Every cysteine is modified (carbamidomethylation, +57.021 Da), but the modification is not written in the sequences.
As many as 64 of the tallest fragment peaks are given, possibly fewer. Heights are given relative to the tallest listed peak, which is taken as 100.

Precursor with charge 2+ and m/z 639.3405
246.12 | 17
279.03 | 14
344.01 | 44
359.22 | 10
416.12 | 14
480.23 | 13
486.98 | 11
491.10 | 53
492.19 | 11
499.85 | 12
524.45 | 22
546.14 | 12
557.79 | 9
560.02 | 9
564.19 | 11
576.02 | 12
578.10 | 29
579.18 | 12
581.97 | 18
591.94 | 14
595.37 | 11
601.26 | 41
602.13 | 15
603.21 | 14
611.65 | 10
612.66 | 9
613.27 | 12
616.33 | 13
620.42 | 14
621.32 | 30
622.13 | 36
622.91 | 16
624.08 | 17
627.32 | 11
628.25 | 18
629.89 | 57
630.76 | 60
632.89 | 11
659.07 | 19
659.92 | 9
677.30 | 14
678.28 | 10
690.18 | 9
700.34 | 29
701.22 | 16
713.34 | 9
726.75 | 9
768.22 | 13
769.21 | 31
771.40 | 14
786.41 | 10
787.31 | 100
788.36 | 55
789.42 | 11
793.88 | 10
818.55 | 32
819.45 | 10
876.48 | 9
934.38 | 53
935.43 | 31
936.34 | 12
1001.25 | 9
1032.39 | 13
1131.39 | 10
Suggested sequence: DDLFSVNAGIVK, 0.99
Precursor error: +0.1 ppm | Intensity explained: 50% | Backbone bonds with an ion: 9 of 11 | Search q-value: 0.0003 | Residues the ladder does not order: N7-A8
Annotated peaks: 246.12 -> y2 | 344.01 -> b3 | 359.22 -> y3 | 416.12 -> y4 | 491.10 -> b4 | 492.19 -> b4 13C | 524.45 -> y10(2+) | 578.10 -> b5 | 579.18 -> b5 13C | 601.26 -> y6 | 602.13 -> y6 13C | 629.89 -> parent-18(2+) | 677.30 -> b6 | 700.34 -> y7 | 701.22 -> y7 13C | 787.31 -> y8 | 788.36 -> y8 13C | 934.38 -> y9 | 935.43 -> y9 13C | 1032.39 -> b10 | 1131.39 -> b11

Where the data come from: Untargeted LC-MS runs of samples labelled Opuntia (prickly pear cactus), in two groups coded E and EndoR that were acquired on different occasions. Proteolytic enzyme: trypsin. MS/MS fragmentation: CID. Fragment m/z values are accurate only to about 0.5.